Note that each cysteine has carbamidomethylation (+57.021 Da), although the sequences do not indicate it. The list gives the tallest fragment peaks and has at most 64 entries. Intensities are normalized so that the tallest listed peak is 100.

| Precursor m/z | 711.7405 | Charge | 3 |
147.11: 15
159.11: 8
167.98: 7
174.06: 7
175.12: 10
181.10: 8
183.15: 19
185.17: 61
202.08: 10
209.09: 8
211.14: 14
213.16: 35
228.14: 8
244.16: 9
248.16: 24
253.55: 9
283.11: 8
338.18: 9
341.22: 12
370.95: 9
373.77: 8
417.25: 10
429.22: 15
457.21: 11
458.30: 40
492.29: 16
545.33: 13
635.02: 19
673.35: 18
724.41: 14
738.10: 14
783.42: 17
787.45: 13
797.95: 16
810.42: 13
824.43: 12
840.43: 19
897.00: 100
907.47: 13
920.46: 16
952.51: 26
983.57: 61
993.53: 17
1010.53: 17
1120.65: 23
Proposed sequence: LVQPTFVLDHPVEISPLTK (high, 99%)
PTMs: none; Molecular formula: C100H161N23O28; Calculated monoisotopic mass: 2132.1881 Da; Share of listed intensity explained: 64%; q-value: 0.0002; Species: Anaerostipes caccae; Observed mass: 2132.200 Da
Labelled peaks: 147.11 y(1), 183.15 int. PL-28, 185.17 a(2), 211.14 int. PL, 213.16 b(2), 228.14 int. VQ, 248.16 y(2), 341.22 b(3), 458.30 y(4), 492.29 y(9)^2, 545.33 y(5), 673.35 int. PTFVLD, 724.41 y(13)^2, 787.45 y(7), 797.95 y(14)^2, 897.00 y(16)^2, 952.51 y(17)-17^2, 983.57 y(9), 1120.65 y(10)

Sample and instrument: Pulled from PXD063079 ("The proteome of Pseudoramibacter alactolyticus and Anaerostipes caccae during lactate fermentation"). The study's record names Anaerostipes caccae and Pseudoramibacter alactolyticus. The sample: material: cells; time: mid-exponential phase. Proteins were digested with trypsin. MS2 spectra: HCD, acquired on Q Exactive.